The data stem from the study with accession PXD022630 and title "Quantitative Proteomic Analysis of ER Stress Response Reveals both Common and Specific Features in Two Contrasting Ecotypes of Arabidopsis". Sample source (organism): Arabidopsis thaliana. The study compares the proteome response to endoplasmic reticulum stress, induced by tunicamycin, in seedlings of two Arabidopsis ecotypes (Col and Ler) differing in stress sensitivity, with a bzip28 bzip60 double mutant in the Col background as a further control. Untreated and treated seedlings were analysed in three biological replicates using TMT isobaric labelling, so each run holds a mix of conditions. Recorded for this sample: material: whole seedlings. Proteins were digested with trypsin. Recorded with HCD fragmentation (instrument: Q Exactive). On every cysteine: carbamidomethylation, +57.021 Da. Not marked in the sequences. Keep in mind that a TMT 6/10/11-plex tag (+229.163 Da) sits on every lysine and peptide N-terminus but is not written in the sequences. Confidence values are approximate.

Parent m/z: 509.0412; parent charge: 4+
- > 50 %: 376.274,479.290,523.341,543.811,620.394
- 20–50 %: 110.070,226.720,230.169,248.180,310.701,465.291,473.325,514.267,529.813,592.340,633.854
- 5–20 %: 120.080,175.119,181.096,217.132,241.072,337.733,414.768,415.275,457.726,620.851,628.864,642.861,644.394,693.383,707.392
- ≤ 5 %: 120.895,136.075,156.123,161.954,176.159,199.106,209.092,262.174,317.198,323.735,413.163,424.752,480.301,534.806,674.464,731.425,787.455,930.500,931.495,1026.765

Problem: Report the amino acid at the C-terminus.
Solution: K = lysine.

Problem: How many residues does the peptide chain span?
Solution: 12 residues in total.

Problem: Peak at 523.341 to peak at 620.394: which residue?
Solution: The interval measures 97.053 and matches proline (P), residue mass 97.053.

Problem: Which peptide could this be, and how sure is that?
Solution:
1. SKPGEEPTEPFK - 99%

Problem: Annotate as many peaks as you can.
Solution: imm F 120.080, int PT-H2O 181.096, int PT 199.106, intact tag 230.169, y2 2+ 262.174, y3 2+ 310.701, b1 317.198, b2 2+ 337.733, y1 376.274, int PGEE 413.163, b4 2+ 414.768, b4 2+ isotope 415.275, b5 2+ 479.290, y2 523.341, b6-H2O 2+ 534.806, b6 2+ 543.811, b7 2+ 592.340, y3 620.394, b8-H2O 2+ 633.854, b8 2+ 642.861, b2 674.464, y4-H2O 731.425

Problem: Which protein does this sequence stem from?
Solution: At1g05205 (At1g05205, Q8LG56), residues 61 to 72 (other genes whose proteins hold it: 1).

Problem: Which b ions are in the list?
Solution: b1, b2, b4, b5, b6, b7 and b8.

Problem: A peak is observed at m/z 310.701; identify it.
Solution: It is y3 2+ at m/z 310.701: the last 3 residues (PFK), charge 2+.